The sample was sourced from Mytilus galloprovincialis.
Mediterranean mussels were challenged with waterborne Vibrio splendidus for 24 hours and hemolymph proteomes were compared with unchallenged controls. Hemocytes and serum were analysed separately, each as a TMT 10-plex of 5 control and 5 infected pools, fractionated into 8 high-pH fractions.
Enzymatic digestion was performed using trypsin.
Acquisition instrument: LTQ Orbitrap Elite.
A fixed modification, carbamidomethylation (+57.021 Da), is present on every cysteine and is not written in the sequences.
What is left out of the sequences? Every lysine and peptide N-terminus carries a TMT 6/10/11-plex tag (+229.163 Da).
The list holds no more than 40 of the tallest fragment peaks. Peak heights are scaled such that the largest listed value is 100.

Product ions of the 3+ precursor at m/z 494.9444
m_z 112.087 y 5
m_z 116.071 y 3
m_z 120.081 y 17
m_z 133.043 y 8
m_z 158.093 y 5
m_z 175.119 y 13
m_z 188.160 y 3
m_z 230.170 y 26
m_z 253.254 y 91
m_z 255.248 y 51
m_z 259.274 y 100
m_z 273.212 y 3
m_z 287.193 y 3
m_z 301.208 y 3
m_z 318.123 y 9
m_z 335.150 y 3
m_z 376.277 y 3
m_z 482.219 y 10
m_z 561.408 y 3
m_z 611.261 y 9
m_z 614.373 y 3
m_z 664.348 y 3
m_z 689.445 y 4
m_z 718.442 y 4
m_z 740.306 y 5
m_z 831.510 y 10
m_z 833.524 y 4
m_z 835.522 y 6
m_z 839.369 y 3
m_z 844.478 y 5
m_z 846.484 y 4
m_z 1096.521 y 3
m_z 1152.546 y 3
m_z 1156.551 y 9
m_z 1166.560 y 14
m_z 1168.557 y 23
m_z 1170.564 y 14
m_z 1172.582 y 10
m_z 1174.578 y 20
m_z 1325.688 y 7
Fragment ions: 230.170 [intact tag], 120.081 [immonium F], 175.119 [y1], 482.219 [y3], 318.123 [y2-NH3], 611.261 [y4], 133.043 [immonium C(cam)], 112.087 [immonium R-NH3], 158.093 [y1-NH3], 740.306 [y5], 839.369 [y6], 335.150 [y2], 287.193 [b1]
Candidate sequences:
- GKVEEFCR - 90%
PTMs: only the fixed ones; Precursor error: +3.2 ppm; Explained intensity: 22%; Bonds covered: 7 of 7; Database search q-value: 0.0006; Organism: Mytilus galloprovincialis